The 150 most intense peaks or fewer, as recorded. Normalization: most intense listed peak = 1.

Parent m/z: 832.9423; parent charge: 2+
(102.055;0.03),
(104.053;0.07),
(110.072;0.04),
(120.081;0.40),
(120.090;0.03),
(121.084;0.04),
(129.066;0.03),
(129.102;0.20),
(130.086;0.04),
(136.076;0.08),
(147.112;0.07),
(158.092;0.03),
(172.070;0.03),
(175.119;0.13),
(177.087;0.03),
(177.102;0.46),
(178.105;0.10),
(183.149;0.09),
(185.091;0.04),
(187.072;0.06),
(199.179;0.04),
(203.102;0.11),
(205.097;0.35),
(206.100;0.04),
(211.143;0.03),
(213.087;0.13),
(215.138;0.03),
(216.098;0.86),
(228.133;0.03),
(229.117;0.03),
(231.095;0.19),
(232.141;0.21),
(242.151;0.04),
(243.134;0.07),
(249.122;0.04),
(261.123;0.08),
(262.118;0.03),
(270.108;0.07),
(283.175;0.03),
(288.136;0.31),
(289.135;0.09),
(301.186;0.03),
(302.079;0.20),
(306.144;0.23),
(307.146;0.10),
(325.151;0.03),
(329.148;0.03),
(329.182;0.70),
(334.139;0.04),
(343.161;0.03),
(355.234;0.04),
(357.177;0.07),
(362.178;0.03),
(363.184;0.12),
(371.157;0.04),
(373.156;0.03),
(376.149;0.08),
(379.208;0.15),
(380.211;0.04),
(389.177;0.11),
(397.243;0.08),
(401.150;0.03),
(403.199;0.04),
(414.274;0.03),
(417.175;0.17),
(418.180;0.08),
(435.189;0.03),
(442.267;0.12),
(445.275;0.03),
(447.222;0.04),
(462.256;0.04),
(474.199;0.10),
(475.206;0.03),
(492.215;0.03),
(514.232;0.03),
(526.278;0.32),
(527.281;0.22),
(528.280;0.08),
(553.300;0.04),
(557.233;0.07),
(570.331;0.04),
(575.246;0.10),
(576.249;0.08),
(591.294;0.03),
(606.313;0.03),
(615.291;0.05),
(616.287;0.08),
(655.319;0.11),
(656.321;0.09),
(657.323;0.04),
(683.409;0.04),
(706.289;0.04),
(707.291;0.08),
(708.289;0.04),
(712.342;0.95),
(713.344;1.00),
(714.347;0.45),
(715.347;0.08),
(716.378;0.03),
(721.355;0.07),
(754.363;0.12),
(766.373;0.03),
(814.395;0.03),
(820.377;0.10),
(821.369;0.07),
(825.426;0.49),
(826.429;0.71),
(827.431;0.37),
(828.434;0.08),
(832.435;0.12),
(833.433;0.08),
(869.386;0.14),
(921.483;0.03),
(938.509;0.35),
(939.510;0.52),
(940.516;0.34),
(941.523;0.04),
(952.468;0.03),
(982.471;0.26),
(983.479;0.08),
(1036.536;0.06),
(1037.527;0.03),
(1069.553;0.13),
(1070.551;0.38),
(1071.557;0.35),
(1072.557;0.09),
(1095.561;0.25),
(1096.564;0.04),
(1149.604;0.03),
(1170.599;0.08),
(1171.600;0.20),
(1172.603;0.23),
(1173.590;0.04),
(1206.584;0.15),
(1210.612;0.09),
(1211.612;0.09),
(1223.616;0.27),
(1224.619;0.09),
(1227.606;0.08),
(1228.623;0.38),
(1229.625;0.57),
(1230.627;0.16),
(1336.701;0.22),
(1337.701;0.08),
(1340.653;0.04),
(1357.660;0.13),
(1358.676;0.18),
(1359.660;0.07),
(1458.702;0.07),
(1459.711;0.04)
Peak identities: 102.055 is imm E, 129.102 is y(1)-H2O, 130.086 is y(1)-NH3, 136.076 is imm Y, 147.112 is y(1), 216.098 is b(2), 301.186 is a(3), 329.182 is b(3), 355.234 is int. IIQ, 363.184 is y(3), 414.274 is a(4), 442.267 is b(4), 462.256 is y(4), 553.300 is b(5)-NH3, 570.331 is b(5), 591.294 is y(5), 683.409 is b(6), 754.363 is y(6), 869.386 is y(7), 982.471 is y(8), 983.479 is y(8) isotope, 1095.561 is y(9), 1096.564 is y(9) isotope, 1206.584 is y(10)-NH3, 1223.616 is y(10), 1224.619 is y(10) isotope, 1336.701 is y(11), 1337.701 is y(11) isotope
Match: TNIIQLIDYEVTDK, probability 99%
Chemical formula: C74H121N17O26 | Calculated mass: 1663.8669 Da | Precursor error: +1.9 ppm | Share of listed intensity explained: 20% | Neutral mass: 1663.870 Da | Order taken from the database: T1-N2, T12-D13
Likely interfering peptide: GFTEGTMLIGEFFGR [z=2] - 175.119 is y(1), 205.097 is b(2), 232.141 is y(2), 306.144 is b(3), 379.208 is y(3), 435.189 is b(4), 526.278 is y(4), 655.319 is y(5), 712.342 is y(6), 825.426 is y(7), 938.509 is y(8), 1069.553 is y(9), 1170.599 is y(10)

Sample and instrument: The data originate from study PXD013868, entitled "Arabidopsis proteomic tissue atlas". The sample comes from Arabidopsis thaliana. Recorded for this sample: strain: Columbia-0; genotype: wild type. Cleavage enzyme: trypsin. Mass spectrometer Q Exactive HF, fragmentation HCD.